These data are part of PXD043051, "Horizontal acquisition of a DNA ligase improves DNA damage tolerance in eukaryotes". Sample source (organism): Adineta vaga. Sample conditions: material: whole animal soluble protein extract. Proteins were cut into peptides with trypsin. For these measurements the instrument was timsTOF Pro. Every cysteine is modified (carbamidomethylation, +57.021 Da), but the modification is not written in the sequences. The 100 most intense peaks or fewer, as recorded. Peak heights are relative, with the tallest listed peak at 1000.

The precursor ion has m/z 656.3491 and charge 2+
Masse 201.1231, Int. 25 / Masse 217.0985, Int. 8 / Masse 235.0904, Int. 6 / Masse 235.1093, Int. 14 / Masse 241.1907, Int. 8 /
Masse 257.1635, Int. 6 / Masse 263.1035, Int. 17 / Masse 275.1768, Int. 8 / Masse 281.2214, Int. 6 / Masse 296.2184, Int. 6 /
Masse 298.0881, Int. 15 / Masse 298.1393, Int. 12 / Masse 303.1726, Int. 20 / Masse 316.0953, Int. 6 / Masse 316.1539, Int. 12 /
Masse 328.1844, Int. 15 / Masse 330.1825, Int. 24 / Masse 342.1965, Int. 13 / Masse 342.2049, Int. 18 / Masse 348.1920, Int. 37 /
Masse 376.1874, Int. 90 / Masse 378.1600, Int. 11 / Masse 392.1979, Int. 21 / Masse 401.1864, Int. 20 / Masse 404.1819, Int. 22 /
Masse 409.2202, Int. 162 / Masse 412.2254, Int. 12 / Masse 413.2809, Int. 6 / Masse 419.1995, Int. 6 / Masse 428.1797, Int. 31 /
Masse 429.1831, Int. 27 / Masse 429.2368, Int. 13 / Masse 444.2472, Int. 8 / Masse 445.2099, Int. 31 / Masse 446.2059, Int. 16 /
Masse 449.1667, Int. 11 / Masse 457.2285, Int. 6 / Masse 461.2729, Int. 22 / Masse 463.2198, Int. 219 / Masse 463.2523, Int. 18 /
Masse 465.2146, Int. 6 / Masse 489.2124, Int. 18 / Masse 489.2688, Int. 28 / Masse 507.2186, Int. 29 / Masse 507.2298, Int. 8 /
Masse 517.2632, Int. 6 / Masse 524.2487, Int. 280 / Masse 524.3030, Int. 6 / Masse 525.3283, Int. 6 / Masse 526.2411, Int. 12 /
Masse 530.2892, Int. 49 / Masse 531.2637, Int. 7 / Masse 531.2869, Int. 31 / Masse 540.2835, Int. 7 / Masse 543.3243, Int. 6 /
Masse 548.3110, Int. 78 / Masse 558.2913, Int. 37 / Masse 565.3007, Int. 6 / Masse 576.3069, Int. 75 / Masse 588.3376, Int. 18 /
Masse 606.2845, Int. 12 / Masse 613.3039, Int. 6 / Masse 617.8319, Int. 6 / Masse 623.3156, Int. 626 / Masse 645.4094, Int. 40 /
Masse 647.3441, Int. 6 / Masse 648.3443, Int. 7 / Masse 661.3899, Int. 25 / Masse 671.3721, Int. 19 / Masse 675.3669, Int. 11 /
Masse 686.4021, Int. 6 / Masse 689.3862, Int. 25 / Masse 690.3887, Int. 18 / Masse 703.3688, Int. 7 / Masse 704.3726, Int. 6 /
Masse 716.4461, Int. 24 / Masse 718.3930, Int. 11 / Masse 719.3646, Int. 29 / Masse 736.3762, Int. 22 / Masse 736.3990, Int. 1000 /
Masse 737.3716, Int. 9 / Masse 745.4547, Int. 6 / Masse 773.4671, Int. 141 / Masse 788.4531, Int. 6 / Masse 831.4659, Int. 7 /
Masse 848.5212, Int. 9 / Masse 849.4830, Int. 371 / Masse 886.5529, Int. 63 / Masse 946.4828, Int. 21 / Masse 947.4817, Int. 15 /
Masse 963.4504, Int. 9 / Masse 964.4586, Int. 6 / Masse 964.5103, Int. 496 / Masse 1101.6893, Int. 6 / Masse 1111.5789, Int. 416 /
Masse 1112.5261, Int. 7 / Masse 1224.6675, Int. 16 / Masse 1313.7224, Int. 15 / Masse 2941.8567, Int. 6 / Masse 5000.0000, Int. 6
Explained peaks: 201.1231 [b(2)], 235.1093 [int(YA)], 263.1035 [int(FD)], 328.1844 [int(LVD)], 330.1825 [b(3)-H2O], 342.2049 [int(DIL)], 348.1920 [b(3)], 376.1874 [int(LFD)], 409.2202 [y(3)], 445.2099 [b(4)-H2O], 463.2198 [b(4)], 489.2688 [int(LFDI)], 507.2186 [y(4)-NH3], 524.2487 [y(4)], 548.3110 [a(5)], 558.2913 [b(5)-H2O], 576.3069 [b(5)], 606.2845 [y(5)-NH3], 623.3156 [y(5)], 647.3441 [p-H2O²⁺], 661.3899 [a(6)], 671.3721 [b(6)-H2O], 689.3862 [b(6)], 690.3887 [b(6)+i], 718.3930 [y(6)-H2O], 736.3990 [y(6)], 788.4531 [b(7)], 831.4659 [y(7)-H2O], 849.4830 [y(7)], 964.5103 [y(8)], 1111.5789 [y(9)], 1224.6675 [y(10)]
Call: SLFDILVDYAR [99%]
Chemical formula: C61H94N14O18
Share of listed intensity explained: 80%
Backbone bonds with an ion: 8 of 10